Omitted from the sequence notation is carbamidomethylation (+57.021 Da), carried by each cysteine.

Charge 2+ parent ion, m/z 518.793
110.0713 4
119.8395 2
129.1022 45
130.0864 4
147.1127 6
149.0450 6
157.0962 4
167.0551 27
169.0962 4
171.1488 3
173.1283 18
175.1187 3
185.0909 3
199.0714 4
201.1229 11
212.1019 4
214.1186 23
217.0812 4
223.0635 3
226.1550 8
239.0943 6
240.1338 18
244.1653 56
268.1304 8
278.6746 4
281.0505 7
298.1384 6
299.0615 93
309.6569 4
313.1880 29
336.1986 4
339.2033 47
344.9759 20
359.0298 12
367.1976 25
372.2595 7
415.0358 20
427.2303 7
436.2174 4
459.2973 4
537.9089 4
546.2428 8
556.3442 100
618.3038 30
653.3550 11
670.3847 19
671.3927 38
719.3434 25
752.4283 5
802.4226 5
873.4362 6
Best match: (-17.03)-QGVVNPSKPK
Conf.: 99%
Mods: cyclisation to pyroglutamate on the N-terminus
Theoretical neutral mass: 1035.5713 Da
Backbone bonds with an ion: 7 of 9
Observed mass: 1035.571 Da
Labelled peaks:
129.1022,y1-H2O
130.0864,y1-NH3
147.1127,y1
226.1550,y2-H2O
240.1338,a3
244.1653,y2
268.1304,b3
278.6746,y5++
313.1880,VVN internal
339.2033,a4
367.1976,b4
372.2595,y3
427.2303,NPSK internal
459.2973,y4
556.3442,y5
653.3550,y6-NH3
670.3847,y6
752.4283,y7-NH3
873.4362,b9-NH3

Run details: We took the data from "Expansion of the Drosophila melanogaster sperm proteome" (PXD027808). Derived from Drosophila melanogaster. Proteomic analysis of sperm isolated from seminal vesicles of Drosophila melanogaster males to expand the sperm proteome. Sperm came from 7-day-old virgin and mated males, about 300 males pooled per replicate, with two biological replicates per condition planned. Conditions of this sample: strain: w1118; material: sperm from seminal vesicles; time: 7 days old; medium: cornmeal medium. The digesting enzyme was trypsin. The instrument was Q Exactive.